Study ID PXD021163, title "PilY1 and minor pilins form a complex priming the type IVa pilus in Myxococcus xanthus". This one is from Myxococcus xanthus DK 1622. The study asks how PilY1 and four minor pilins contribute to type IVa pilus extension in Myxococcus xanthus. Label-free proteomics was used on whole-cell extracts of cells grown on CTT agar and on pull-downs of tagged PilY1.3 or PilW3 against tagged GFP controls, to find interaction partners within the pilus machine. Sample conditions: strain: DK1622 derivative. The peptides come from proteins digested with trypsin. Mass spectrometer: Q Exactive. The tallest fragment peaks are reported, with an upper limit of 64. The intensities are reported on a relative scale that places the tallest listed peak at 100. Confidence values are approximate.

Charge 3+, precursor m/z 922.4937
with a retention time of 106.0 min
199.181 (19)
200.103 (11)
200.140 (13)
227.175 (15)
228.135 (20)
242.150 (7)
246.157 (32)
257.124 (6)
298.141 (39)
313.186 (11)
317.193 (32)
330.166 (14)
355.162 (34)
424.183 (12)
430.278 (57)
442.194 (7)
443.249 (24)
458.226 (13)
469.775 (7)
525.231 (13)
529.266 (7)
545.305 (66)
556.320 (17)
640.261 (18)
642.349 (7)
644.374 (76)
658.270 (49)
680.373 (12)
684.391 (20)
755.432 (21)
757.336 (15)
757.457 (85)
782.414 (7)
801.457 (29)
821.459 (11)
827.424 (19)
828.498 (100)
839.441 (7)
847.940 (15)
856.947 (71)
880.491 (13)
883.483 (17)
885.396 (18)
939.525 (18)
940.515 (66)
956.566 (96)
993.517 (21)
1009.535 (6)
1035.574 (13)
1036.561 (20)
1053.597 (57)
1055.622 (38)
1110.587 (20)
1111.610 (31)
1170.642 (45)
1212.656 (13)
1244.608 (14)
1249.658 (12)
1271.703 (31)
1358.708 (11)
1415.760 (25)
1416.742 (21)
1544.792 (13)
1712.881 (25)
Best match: LITDLQAQGIPAEGSTDVQALVDLAAR
Est. probability: 0.99
Modified residues: none; Chemical formula: C119H201N33O42; Matched intensity: 74%; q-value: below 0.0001; From protein: UDP-N-acetylmuramate:L-alanyl-gamma-D-glutamyl-meso-diaminopimelate ligase (mpl, Q1DB17); Residues: 413-439; Taxon: Myxococcus xanthus; Order not fixed by the main ion series: T3-D4, L5-Q6, P11-A12, G14-S15, A26-R27
Marked peaks: 828.498 [y8], 956.566 [y9], 757.457 [y7], 644.374 [y6], 856.947 [y17++], 940.515 [b9], 545.305 [y5], 1053.597 [b10], 430.278 [y4], 1170.642 [y11], 298.141 [PAE internal], 1055.622 [y10], 355.162 [PAEG internal], 317.193 [y3], 246.157 [y2], 1271.703 [y12], 1712.881 [y17], 1415.760 [y14], 443.249 [b4], 755.432 [b7], 684.391 [b6], 1036.561 [b10-NH3], 199.181 [a2], 939.525 [y9-NH3], 883.483 [b8], 227.175 [b2], 847.940 [y17-H2O++], 330.166 [ITD internal], 1544.792 [y15], 1035.574 [b10-H2O], 458.226 [TDLQ internal], 200.103 [QA internal], 313.186 [LQA internal], 442.194 [PAEGS internal], 469.775 [y9-H2O++], 242.150 [LQ internal], 257.124 [AQG internal]
Further peaks fit a co-eluting peptide: NISAASITNAPEQFTLTESLTVSAFR, charge 3, m/z 923.48; its peaks: 228.135 [b2], 680.373 [y6], 880.491 [y8], 1009.535 [y9], 1110.587 [y10]